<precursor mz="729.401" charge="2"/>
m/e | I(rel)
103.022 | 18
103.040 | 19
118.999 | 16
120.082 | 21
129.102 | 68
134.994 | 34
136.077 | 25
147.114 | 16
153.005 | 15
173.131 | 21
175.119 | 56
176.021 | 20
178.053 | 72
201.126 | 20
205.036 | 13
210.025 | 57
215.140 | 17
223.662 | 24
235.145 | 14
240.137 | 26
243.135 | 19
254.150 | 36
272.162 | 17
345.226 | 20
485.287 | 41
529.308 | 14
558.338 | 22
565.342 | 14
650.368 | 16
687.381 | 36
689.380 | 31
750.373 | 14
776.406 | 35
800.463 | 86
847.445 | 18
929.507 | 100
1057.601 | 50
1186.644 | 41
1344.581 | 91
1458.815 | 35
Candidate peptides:
* ASLEKELENVGIR (confidence 0.99)
Modified residues: none
Molecular formula: C62H108N18O22
Bond coverage: 9 of 12
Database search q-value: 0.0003
From protein: Ribosome-interacting GTPase 2 (RBG2, P53295)
Marked peaks: 175.119 y1; 345.226 y3; 558.338 y5; 687.381 y6; 800.463 y7; 929.507 y8; 1057.601 y9; 1186.644 y10; 650.368 y11^2; 272.162 b3; 254.150 b3-H2O

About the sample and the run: Species listed for the study: Chlamydomonas reinhardtii and Saccharomyces cerevisiae. Yeast grown in full glucose medium, glass-bead lysis, GFP-Trap pull-down, on-bead trypsin digest, C18 stage tips; 30 cm C18 column, 90 min gradient, Q Exactive HF, data-dependent top15 HCD. The sample: material: cell lysate; medium: full medium with 2% glucose; extract: GFP-Trap co-immunoprecipitation, on-bead tryptic digest. The protease used was trypsin. Spectrometer: Q Exactive HF. Fragment peaks have been charge-reduced to 1+ wherever their charge could be determined.